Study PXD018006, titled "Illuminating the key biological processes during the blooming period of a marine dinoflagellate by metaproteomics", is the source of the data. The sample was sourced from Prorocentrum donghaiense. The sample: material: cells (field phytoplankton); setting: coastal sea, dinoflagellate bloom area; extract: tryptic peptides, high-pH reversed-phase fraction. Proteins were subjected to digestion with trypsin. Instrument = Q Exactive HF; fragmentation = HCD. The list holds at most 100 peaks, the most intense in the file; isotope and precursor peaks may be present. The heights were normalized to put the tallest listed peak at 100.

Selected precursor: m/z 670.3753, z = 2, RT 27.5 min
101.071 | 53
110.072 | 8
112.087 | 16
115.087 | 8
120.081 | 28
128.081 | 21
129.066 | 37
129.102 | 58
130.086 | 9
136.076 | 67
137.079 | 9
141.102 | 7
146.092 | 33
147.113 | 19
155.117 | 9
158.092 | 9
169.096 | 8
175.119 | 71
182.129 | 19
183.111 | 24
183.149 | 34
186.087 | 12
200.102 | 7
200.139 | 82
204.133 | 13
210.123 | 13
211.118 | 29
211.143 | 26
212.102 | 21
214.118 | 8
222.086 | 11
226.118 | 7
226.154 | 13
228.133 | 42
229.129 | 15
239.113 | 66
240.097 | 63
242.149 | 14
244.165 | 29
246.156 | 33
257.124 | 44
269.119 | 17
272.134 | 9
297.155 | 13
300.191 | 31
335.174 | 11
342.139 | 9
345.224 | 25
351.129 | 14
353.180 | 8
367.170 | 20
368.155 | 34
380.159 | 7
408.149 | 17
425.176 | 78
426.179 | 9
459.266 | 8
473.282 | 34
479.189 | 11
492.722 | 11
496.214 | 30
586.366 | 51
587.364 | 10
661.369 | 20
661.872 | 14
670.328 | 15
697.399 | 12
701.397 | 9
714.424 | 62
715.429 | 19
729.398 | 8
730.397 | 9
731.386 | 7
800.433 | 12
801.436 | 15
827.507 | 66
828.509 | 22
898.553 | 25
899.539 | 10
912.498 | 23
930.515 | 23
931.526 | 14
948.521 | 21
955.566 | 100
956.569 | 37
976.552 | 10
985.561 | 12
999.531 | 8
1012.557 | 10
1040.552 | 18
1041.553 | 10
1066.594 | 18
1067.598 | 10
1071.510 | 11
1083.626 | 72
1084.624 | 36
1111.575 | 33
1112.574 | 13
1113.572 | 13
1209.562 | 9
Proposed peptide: QQQGALQLQVAR
Chance of being right: 0.99
Mods: none; Molecular formula: C56H98N20O18; Monoisotopic mass: 1338.7368 Da; Error: -0.6 ppm; Bond coverage: 10 of 11; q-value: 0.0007; Protein: Calmodulin (PCOR1329_LOCUS63004, A0ABN9W0V3); Position in protein: 862-873
Assignments:
101.07: a1
112.09: immonium R-17
129.07: internal GA
158.09: y1-17
175.12: y1
186.09: internal QG
200.14: internal QV-28
228.13: internal QV
229.13: a2
239.11: b2-18
240.10: b2-17
242.15: internal LQ
246.16: y2
257.12: b2
345.22: y3
367.17: b3-18
368.16: b3-17
425.18: b4-17
426.18: b4-17 isotope
473.28: y4
496.21: b5-17
586.37: y5
587.36: y5 isotope
661.37: parent-18(2+)
661.87: parent-18(2+) isotope
697.40: y6-17
714.42: y6
715.43: y6 isotope
827.51: y7
828.51: y7 isotope
898.55: y8
955.57: y9
956.57: y9 isotope
1066.59: y10-17
1067.60: y10-17 isotope
1083.63: y10
1084.62: y10 isotope